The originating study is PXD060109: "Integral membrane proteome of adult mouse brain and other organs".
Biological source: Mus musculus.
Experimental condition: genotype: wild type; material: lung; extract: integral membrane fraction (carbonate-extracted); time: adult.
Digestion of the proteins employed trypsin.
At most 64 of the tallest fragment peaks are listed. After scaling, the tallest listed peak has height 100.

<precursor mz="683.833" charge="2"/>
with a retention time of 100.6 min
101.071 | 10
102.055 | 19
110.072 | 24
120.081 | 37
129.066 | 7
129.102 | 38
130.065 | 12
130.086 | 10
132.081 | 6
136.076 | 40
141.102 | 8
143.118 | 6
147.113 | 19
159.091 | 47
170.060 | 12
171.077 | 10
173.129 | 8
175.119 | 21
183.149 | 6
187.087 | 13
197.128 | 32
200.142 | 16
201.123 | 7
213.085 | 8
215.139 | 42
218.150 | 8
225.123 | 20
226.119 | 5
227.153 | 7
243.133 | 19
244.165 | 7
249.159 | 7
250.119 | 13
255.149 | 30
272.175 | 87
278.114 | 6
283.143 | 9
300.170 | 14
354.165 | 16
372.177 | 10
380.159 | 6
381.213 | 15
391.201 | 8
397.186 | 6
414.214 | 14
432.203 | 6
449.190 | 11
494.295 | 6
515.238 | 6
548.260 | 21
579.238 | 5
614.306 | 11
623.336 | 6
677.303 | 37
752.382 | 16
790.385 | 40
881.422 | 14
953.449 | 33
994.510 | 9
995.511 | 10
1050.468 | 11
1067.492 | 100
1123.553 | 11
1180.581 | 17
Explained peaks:
immonium E	102.055
immonium Y	136.076
immonium W	159.091
y1	175.119
int. LE-CO	215.139
int. LE-H2O	225.123
int. LE	243.133
int. NY-CO	250.119
a2	272.175
int. NY	278.114
b2	300.170
b3-NH3	397.186
b3	414.214
y3	449.190
y4	548.260
y5	677.303
y6	790.385
y7	953.449
y8-NH3	1050.468
y8	1067.492
y9	1180.581
Leading candidate: WINYLEVNC(cam)R [very high, 99%]
Mods: carbamidomethylation on C9 | Chemical formula: C61H91N17O17S | Intensity explained: 55% | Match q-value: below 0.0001 | Neutral mass: 1365.651 Da